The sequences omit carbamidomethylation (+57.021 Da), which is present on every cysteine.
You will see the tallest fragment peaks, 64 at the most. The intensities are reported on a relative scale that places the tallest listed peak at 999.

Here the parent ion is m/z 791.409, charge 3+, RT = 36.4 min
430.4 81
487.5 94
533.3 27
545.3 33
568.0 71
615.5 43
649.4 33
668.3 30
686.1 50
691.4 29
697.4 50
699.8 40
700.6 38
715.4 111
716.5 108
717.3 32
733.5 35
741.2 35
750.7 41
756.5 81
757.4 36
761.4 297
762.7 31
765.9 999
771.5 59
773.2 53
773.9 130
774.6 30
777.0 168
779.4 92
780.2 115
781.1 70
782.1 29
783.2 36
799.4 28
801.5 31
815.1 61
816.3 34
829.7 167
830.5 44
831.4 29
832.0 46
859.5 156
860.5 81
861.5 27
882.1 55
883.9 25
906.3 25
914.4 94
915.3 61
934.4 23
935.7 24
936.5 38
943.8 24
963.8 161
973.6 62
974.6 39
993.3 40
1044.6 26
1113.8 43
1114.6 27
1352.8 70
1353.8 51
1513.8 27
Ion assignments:
- y6, 615.5
- y8 +PF, 859.5
- y8(2+), 430.4
- y9 +N, 973.6
- y10 +A, 1044.6
- y14(2+), 779.4
- y15(2+) +T, 829.7
- y17(2+) +GI, 914.4
- y18(2+) +V, 963.8
- b6, 545.3
- b8 +GI, 715.4
- b15, 1513.8
- b22(2+), 1113.8
- b8-H2O, 697.4
- y4 or y9(2+), 487.5
- y8 isotope, 860.5
- y9 isotope, 974.6
Proposed peptide: GTTGEVGITTTYFANPFGAVQLK [fairly high, 90%]
Theoretical neutral mass: 2371.2060 Da
Measured neutral mass: 2371.205 Da

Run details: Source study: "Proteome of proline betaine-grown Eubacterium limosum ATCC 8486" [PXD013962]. This one is from Eubacterium limosum. Enzymatic digestion was performed using trypsin. Instrument of acquisition: Orbitrap Fusion. Low-resolution MS/MS; allow 0.5 m/z on fragment masses.